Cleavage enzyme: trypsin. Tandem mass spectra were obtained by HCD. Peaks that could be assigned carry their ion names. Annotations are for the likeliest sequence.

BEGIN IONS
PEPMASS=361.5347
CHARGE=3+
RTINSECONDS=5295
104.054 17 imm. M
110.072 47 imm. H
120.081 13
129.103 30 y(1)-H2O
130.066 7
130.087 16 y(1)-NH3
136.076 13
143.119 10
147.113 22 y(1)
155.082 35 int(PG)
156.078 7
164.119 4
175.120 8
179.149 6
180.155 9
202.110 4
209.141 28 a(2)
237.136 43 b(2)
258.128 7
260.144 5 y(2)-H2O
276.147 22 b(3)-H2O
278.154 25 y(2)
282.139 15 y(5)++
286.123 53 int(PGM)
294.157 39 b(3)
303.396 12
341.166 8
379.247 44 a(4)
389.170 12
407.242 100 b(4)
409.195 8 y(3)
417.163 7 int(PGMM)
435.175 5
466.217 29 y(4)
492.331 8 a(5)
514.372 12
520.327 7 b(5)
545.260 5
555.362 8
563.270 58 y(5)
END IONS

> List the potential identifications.
HVGLIPGMMK
How sure: secure
Competing matches: nothing close